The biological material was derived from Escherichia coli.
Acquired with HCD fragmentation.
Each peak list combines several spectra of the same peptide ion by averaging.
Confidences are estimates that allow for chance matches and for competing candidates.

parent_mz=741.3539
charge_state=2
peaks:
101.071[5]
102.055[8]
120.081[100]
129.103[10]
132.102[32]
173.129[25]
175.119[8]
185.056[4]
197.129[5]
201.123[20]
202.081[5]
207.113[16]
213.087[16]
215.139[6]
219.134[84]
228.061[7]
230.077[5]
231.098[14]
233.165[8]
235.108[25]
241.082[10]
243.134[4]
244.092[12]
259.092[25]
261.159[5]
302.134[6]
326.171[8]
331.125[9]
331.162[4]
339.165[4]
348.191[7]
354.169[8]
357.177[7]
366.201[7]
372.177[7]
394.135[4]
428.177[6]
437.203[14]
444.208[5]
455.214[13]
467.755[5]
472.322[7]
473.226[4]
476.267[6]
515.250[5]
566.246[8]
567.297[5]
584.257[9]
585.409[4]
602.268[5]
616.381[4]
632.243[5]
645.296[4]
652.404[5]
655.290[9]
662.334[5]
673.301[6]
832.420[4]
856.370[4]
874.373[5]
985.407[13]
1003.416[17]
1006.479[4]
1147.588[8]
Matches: {"EELTEASNELFSL": 0.99}
Theoretical neutral mass: 1480.6933 Da; Matched intensity: 73%; Bonds covered: 10 of 12; Species: Escherichia coli; Residues the ladder does not order: S7-N8
Ions assigned: 120.081: immonium F, 219.134: y(2), 132.102: y(1), 259.092: b(2), 235.108: int FS, 201.123: y(2)-H2O, 1003.416: b(9), 207.113: int FS-CO, 231.098: a(2), 985.407: b(9)-H2O, 455.214: b(4)-H2O, 244.092: int NE, 241.082: b(2)-H2O, 655.290: b(6)-H2O, 331.125: int SNE, 584.257: b(5)-H2O, 354.169: b(3)-H2O, 233.165: int LF-CO, 102.055: a(1), 357.177: int NEL, 372.177: b(3), 366.201: y(3), 348.191: y(3)-H2O, 215.139: int LT, 302.134: int TEA, 673.301: b(6), 197.129: int LT-H2O, 261.159: int LF, 444.208: int SNEL, 874.373: b(8), 602.268: b(5), 202.081: int SN, 243.134: int EL, 339.165: int NEL-H2O, 473.226: b(4), 856.370: b(8)-H2O